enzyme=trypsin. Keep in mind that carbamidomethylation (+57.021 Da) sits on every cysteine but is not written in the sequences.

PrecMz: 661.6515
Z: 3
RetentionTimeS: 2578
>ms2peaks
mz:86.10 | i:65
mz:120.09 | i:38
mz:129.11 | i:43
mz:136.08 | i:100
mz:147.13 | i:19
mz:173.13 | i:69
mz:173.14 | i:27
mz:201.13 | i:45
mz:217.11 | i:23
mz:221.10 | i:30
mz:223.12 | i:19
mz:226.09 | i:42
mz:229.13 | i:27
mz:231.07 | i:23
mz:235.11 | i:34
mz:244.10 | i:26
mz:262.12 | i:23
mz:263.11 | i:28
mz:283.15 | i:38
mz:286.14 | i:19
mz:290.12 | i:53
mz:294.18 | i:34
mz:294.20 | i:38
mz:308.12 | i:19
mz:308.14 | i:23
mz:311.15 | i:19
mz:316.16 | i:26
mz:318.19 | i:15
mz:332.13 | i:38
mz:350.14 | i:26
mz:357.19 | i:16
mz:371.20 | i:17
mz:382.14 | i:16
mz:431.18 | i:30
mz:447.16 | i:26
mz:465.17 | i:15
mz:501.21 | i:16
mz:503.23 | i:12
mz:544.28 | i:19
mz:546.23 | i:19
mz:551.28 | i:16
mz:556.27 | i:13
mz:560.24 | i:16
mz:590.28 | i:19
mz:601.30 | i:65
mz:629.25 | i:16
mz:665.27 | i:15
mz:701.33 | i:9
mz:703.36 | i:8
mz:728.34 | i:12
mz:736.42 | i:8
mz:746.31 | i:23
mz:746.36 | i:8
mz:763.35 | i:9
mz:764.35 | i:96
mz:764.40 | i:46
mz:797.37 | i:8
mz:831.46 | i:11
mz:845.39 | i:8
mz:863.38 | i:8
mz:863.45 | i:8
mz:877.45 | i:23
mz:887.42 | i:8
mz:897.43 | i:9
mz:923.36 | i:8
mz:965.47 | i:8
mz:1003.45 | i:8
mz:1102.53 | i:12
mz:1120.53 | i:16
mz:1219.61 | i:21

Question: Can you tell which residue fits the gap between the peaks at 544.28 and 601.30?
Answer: It works out to 57.02, which fits glycine (G) (residue mass 57.02).

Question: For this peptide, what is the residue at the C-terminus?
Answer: It is lysine (K).

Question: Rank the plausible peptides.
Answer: {"SLDDFSVVNEIYGSYFK": "high"}

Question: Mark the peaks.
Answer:
294.18 → y2
229.13 → y3++
544.28 → y4
601.30 → y5
877.45 → y7
1120.53 → y9
703.36 → y12++
431.18 → b4
665.27 → b6
764.35 → b7
1219.61 → b11
746.36 → y6-H2O
1102.53 → y9-H2O
560.24 → b5-H2O
845.39 → b8-H2O
350.14 → internal DFS
465.17 → internal DDFS

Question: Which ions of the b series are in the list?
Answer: b4, b6, b7 and b11.

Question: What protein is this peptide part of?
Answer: RidA family protein (F7218_04450, A0A0L0PCU3, Helicobacter pylori), residues 81 to 97 (not unique: other genes encoding it, 2).